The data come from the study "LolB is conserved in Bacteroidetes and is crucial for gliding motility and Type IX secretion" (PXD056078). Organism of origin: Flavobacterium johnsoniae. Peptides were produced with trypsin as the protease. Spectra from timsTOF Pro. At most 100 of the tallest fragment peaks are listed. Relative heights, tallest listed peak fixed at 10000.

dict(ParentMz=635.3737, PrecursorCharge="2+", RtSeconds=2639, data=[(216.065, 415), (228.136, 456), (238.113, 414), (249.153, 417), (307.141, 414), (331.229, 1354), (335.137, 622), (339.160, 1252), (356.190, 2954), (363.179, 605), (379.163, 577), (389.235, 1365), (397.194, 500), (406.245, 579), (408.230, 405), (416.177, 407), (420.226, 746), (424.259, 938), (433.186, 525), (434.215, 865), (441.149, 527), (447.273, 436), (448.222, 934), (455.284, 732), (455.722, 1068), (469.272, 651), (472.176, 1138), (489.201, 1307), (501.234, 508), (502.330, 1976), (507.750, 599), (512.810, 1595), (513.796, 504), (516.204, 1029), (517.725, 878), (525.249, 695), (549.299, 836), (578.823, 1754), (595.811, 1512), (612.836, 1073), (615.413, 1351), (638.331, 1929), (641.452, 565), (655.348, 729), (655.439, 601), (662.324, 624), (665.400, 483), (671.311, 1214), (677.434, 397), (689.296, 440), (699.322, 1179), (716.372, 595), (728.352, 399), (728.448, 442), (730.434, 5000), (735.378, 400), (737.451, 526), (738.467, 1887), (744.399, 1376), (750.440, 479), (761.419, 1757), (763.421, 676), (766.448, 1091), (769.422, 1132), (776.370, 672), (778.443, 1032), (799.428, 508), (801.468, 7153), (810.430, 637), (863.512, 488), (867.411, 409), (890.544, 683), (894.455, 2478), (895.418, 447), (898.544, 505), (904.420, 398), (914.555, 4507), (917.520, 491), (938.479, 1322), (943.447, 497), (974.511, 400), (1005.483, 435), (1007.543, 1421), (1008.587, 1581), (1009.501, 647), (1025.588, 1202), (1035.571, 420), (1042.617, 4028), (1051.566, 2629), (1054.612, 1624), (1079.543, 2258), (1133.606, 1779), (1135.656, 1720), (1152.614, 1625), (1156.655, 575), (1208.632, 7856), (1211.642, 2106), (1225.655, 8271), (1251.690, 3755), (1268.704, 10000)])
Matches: {"LNQLADILIEK": 0.99}
Formula: C57H100N14O18
Explained intensity: 27%
Protein match: ATP-dependent zinc metalloprotease FtsH (ftsH, A0A1J7BSN8)
Protein positions: 605-615
Taxon: Flavobacterium johnsoniae
Precursor neutral mass: 1268.733 Da
Order not shown by the fragments: I9-K11
What each peak is: 389.235: y3+; 502.330: y4+; 615.413: y5+; 730.434: y6+; 801.468: y7+; 914.555: y8+; 1042.617: y9+; 1156.655: y10+; 578.823: y10++; 228.136: b2+; 356.190: b3+; 469.272: b4+; 655.348: b6+; 1025.588: y9-NH3+; 512.810: y9-H2O++; 339.160: b3-NH3+; 863.512: b8-H2O+; 455.284: int(DILI)